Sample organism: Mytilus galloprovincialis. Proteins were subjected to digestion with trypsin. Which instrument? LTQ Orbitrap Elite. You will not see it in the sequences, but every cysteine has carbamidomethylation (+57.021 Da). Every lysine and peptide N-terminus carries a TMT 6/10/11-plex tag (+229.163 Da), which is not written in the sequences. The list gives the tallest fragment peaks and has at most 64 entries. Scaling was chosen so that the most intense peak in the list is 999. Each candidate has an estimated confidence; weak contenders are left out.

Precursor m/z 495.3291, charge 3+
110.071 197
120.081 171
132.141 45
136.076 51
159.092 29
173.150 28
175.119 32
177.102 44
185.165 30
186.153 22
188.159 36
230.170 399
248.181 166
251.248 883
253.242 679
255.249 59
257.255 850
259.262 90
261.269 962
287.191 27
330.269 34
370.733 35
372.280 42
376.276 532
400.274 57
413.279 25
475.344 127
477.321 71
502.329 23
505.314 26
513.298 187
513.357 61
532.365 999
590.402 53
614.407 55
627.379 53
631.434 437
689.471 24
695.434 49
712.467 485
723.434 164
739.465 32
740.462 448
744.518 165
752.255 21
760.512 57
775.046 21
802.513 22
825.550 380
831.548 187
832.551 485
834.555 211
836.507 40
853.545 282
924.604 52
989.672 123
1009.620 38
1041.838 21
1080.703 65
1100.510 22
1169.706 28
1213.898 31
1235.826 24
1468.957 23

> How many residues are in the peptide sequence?
The peptide has 10 residues.

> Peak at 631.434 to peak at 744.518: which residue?
The gap comes to 113.084. The residue that fits is leucine or isoleucine (L/I), residue mass 113.084.

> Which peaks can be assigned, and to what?
376.276 → y1 +K
475.344 → y2 +V
532.365 → y3 +G
631.434 → y4 +V
744.518 → y5 +L
627.379 → b4
740.462 → b5 +L
370.733 → b5(2+)
853.545 → b6 +L
614.407 → y4-17
1080.703 → y9-18
513.298 → b3-17
723.434 → b5-17
502.329 → a3
712.467 → a5
825.550 → a6
230.170 → whole tag

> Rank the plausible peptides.
1. RGSPLLVGVK	0.99

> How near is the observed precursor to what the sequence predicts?
The calculated m/z is 495.3290, so the error is +0.2 ppm.

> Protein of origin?
glutamine--fructose-6-phosphate transaminase (isomerizing) (MGAL_10B021185, A0A8B6EZL0), residues 35 to 44.

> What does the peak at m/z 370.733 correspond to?
Peak at m/z 370.733, assigned b5(2+): the first 5 residues (RGSPL), charge 2+.

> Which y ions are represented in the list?
y1, y2, y3, y4 and y5.